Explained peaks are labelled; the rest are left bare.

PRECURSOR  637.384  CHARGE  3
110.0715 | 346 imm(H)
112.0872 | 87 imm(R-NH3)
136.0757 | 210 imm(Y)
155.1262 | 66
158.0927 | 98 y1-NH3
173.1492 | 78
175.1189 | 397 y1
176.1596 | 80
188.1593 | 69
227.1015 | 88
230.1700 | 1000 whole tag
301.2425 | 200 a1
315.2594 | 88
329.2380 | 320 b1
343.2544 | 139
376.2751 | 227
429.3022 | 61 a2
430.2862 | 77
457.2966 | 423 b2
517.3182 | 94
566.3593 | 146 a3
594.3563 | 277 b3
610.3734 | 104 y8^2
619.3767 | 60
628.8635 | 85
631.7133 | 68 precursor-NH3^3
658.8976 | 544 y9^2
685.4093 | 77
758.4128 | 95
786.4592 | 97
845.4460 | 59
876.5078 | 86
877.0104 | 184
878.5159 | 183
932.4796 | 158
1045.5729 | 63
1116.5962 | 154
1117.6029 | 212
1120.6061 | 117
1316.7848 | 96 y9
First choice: [+229.1629]-VQHPPK[+229.1629]IQVYSR (prob. 0.90)
Elemental formula: C82[13C]8H146N22[15N]2O21; Theoretical neutral mass: 1909.1303 Da; Bonds covered: 5 of 11; Observed mass: 1909.130 Da; Order not fixed by the main ion series: P5-S11
Looks chimeric with: [+229.1629]-LSSPATLNSR (2+), giving 430.29 [b2], 517.32 [b3], 685.41 [b5], 758.41 [y7], 786.46 [b6], 845.45 [y8], 932.48 [y9]

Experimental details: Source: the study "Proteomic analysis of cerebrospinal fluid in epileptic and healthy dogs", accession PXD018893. Origin (species): Canis lupus familiaris. The sample: material: cerebrospinal fluid. The protease here was trypsin. Instrument: Q Exactive Plus.